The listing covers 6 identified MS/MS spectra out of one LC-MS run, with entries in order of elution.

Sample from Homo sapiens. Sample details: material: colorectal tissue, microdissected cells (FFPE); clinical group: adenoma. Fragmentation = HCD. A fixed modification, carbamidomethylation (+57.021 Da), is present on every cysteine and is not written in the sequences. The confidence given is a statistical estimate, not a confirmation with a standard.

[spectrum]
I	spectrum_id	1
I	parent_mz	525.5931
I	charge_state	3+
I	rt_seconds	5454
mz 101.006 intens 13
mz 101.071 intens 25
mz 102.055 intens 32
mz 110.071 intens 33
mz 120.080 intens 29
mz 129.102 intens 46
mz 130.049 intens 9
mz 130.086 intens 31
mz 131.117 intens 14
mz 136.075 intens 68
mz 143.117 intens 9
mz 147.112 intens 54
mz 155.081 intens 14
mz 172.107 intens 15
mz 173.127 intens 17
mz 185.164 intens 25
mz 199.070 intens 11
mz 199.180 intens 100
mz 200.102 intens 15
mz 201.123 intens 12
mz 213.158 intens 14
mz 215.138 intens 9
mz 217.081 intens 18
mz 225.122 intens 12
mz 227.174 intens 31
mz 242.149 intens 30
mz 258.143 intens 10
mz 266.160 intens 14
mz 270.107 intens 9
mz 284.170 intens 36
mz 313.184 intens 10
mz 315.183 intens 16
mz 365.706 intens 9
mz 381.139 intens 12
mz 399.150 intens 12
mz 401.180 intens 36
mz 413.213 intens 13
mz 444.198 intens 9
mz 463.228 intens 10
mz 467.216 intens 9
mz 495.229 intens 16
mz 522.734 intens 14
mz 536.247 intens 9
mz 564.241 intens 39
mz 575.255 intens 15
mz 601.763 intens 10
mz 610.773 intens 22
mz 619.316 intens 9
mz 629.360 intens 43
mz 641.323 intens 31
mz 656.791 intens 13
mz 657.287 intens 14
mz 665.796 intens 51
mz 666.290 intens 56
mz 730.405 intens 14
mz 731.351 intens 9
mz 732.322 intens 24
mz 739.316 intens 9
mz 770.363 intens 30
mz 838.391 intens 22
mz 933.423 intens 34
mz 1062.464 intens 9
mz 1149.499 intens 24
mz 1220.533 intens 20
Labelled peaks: 147.112 = y1+ | 284.170 = y2+ | 413.213 = y3+ | 641.323 = y5+ | 770.363 = y6+ | 933.423 = y7+ | 467.216 = y7++ | 1062.464 = y8+ | 1149.499 = y9+ | 575.255 = y9++ | 1220.533 = y10+ | 610.773 = y10++ | 731.351 = y12++ | 227.174 = b2+ | 129.102 = y1-H2O+ | 130.086 = y1-NH3+ | 266.160 = y2-H2O+ | 522.734 = y8-H2O++ | 601.763 = y10-H2O++ | 665.796 = y11-H2O++ | 666.290 = y11-NH3++ | 199.180 = a2+ | 172.107 = int(QA-CO) | 199.070 = int(SE-H2O) | 200.102 = int(QA) | 217.081 = int(SE) | 242.149 = int(LQ) | 313.184 = int(LQA) | 101.071 = imm. Q | 102.055 = imm. E | 110.071 = imm. H | 136.075 = imm. Y
Peptide: ILQASEYEDLEHK
Match probability: 99%
Observed mass: 1573.757 Da

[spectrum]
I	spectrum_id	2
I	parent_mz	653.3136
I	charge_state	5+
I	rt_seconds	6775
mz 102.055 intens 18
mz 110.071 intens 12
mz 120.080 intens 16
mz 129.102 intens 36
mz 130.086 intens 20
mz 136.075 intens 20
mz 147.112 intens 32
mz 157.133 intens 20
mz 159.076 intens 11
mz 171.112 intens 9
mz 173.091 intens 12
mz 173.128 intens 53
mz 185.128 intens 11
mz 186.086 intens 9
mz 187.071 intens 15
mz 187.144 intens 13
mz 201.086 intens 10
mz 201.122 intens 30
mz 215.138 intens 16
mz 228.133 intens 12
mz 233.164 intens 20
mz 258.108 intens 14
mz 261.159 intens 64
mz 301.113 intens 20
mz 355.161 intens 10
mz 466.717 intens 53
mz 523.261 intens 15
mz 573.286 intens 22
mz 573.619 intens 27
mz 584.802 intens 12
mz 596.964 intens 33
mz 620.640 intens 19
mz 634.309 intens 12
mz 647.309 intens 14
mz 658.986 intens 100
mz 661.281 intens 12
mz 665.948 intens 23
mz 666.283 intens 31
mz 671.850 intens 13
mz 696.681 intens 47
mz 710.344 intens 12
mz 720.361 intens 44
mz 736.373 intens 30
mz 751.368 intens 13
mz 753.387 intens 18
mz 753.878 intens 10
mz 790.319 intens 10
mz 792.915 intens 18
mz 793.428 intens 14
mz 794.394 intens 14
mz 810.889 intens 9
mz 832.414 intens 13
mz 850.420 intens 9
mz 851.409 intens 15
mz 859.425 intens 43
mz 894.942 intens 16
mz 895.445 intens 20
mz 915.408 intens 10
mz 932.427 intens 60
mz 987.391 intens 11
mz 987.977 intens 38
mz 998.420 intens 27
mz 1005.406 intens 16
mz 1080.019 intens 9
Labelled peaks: 147.112 = y1+ | 753.387 = y13++ | 859.425 = y15++ | 573.286 = y15+++ | 894.942 = y16++ | 596.964 = y16+++ | 987.977 = y18++ | 658.986 = y18+++ | 696.681 = y19+++ | 720.361 = y20+++ | 159.076 = b2+ | 661.281 = b7+ | 790.319 = b8+ | 1005.406 = b11+ | 129.102 = y1-H2O+ | 130.086 = y1-NH3+ | 850.420 = y15-H2O++ | 987.391 = b11-H2O+ | 228.133 = int(GVA) | 258.108 = int(GEA) | 355.161 = int(GEAP) | 102.055 = imm. E | 110.071 = imm. H | 136.075 = imm. Y | 573.619 = y15+++ iso1 | 895.445 = y16++ iso1
Peptide: TGSSAQEEASGVALGEAPDHSYESLRVTSAQK
Match probability: 90%
Observed mass: 3261.532 Da

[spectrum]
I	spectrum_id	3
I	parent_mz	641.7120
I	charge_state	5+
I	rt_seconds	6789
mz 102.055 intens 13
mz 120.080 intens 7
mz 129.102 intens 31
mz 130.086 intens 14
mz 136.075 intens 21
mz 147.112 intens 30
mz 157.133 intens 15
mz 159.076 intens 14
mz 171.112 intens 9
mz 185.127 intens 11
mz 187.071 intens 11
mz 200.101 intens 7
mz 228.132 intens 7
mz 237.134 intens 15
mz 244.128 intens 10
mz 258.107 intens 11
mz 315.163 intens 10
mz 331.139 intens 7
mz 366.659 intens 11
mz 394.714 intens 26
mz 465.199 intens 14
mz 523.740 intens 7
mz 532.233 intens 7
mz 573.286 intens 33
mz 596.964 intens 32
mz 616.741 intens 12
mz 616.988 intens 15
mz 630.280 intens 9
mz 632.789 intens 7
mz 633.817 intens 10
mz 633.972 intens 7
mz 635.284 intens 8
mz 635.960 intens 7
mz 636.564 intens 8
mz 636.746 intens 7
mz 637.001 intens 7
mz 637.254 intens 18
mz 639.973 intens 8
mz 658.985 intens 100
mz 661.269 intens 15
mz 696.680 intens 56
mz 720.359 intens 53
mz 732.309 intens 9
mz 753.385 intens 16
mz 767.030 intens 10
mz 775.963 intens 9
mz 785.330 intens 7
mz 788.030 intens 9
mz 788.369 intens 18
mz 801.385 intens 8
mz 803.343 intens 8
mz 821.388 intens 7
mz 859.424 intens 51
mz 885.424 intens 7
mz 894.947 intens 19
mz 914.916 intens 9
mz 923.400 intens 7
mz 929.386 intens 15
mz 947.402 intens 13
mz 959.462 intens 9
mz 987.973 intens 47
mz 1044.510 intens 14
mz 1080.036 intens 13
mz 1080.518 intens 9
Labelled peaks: 147.112 = y1+ | 753.385 = y13++ | 859.424 = y15++ | 573.286 = y15+++ | 894.947 = y16++ | 596.964 = y16+++ | 959.462 = y17++ | 639.973 = y17+++ | 987.973 = y18++ | 658.985 = y18+++ | 1044.510 = y19++ | 696.680 = y19+++ | 1080.036 = y20++ | 720.359 = y20+++ | 129.102 = y1-H2O+ | 130.086 = y1-NH3+ | 157.133 = int(AL-CO) | 159.076 = int(SA) | 171.112 = int(VA) | 185.127 = int(AL) | 187.071 = int(GE) | 200.101 = int(AQ) | 228.132 = int(GVA) | 244.128 = int(SGV) | 258.107 = int(QE) | 315.163 = int(ASGV) | 102.055 = imm. E | 136.075 = imm. Y
Peptide: (+43.01)-GSSAQEEASGVALGEAPDHSYESLRVTSAQK
Match probability: 90%
Observed mass: 3203.524 Da

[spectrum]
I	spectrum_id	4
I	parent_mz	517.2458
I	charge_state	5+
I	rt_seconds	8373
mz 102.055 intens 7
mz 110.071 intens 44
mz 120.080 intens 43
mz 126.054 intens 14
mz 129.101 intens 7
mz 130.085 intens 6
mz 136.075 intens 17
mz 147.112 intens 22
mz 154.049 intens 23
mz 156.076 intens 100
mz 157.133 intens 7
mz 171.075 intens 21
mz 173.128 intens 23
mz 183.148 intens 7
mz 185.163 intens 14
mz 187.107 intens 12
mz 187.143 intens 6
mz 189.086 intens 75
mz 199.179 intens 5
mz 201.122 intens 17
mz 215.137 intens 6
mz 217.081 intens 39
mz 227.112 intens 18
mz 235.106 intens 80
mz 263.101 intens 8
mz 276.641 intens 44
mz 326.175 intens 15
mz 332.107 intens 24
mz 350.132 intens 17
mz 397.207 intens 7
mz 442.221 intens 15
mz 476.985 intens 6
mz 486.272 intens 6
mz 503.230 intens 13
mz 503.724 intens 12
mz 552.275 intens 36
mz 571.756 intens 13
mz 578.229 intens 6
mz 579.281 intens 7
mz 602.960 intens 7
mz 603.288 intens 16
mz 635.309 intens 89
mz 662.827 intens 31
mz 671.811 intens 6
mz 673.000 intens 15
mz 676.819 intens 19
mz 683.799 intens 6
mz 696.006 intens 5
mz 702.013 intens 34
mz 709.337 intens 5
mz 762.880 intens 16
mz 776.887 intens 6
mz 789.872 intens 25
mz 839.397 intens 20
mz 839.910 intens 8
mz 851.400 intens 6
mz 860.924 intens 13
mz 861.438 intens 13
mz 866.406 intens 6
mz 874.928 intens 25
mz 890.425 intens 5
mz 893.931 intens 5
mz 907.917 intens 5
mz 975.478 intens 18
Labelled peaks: 156.076 = y1+ | 227.112 = y2+ | 552.275 = y5+ | 276.641 = y5++ | 579.281 = y14+++ | 602.960 = y15+++ | 635.309 = y16+++ | 673.000 = y17+++ | 702.013 = y18+++ | 217.081 = b2+ | 332.107 = b3+ | 189.086 = a2+ | 173.128 = int(SL-CO) | 201.122 = int(SL) | 235.106 = int(FS) | 263.101 = int(DF) | 350.132 = int(DFS) | 397.207 = int(PEVA) | 102.055 = imm. E | 110.071 = imm. H | 120.080 = imm. F | 136.075 = imm. Y
Peptide: SEDFSLPAYMDRRDHPLPEVAH
Match probability: 90%
Observed mass: 2581.193 Da

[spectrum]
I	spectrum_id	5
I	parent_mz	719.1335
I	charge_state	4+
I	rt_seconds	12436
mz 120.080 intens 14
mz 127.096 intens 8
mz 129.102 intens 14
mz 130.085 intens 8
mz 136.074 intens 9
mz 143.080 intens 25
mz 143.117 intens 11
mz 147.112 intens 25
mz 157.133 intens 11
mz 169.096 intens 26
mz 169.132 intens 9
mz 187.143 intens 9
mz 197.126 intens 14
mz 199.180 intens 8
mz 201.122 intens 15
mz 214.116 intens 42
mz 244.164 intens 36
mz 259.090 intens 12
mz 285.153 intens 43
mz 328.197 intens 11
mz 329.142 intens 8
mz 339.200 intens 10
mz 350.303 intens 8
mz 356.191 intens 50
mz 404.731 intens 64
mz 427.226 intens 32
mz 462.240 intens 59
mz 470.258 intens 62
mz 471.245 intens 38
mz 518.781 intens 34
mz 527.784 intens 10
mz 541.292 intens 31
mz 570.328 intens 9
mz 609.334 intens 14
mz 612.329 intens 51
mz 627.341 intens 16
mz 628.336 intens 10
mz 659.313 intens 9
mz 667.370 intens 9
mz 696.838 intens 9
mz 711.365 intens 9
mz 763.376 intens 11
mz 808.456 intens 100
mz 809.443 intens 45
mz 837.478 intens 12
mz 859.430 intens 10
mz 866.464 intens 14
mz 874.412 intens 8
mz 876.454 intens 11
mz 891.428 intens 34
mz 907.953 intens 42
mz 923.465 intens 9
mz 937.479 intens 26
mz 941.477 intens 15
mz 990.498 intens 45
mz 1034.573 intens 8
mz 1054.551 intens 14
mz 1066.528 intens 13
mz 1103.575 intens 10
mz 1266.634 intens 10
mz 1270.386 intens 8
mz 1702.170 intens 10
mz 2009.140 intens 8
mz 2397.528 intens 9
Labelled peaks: 147.112 = y1+ | 244.164 = y2+ | 470.258 = y4+ | 541.292 = y5+ | 612.329 = y6+ | 808.456 = y8+ | 404.731 = y8++ | 937.479 = y9+ | 1066.528 = y10+ | 143.080 = b2+ | 214.116 = b3+ | 285.153 = b4+ | 356.191 = b5+ | 427.226 = b6+ | 627.341 = b8+ | 866.464 = b11+ | 129.102 = y1-H2O+ | 130.085 = y1-NH3+ | 609.334 = b8-H2O+ | 328.197 = a5+ | 169.096 = int(PA) | 169.132 = int(PV-CO) | 197.126 = int(PV) | 201.122 = int(VT) | 259.090 = int(EE) | 329.142 = int(AQE) | 339.200 = int(PVAA)
Peptide: AAAAAAVTPAAIAAATTTLAQEEPVAAPEPK
Match probability: 90%
Observed mass: 2872.505 Da

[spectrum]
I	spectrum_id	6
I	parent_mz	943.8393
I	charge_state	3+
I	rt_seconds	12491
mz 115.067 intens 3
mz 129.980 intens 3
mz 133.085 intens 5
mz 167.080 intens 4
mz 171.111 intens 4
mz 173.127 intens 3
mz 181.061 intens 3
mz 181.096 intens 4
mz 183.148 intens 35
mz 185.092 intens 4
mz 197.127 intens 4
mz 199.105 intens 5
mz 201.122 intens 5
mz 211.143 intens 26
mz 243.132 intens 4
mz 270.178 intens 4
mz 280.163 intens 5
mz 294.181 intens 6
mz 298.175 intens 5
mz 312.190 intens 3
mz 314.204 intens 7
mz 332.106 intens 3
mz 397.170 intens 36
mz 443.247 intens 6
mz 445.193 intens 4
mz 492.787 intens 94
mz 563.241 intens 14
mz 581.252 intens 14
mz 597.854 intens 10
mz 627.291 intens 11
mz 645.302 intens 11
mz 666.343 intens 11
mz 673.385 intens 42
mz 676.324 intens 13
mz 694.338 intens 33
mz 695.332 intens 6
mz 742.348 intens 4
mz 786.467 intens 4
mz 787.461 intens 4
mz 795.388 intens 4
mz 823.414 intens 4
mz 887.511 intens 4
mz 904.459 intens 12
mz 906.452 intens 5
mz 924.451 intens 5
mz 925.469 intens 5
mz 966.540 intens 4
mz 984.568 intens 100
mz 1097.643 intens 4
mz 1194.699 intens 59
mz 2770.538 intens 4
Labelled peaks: 673.385 = y7+ | 786.467 = y8+ | 887.511 = y9+ | 984.568 = y10+ | 492.787 = y10++ | 1097.643 = y11+ | 1194.699 = y12+ | 597.854 = y12++ | 201.122 = b2+ | 314.204 = b3+ | 443.247 = b4+ | 645.302 = b6+ | 742.348 = b7+ | 627.291 = b6-H2O+ | 823.414 = b8-H2O+ | 924.451 = b9-H2O+ | 173.127 = a2+ | 167.080 = int(PS-H2O) | 171.111 = int(TP-CO) | 181.096 = int(TP-H2O) | 183.148 = int(IP-CO) | 185.092 = int(PS) | 197.127 = int(PV) | 199.105 = int(TP) | 211.143 = int(IP) | 243.132 = int(IE) | 280.163 = int(PVT-H2O) | 294.181 = int(IPT-H2O) | 298.175 = int(PVT) | 312.190 = int(IPT) | 332.106 = int(ESD) | 397.170 = int(PPSD) | 445.193 = int(IESD) | 581.252 = int(PPSDPS)
Peptide: SIIESDPVTPPSDPSIPIPTLPSVTAAK
Match probability: 90%
Observed mass: 2828.496 Da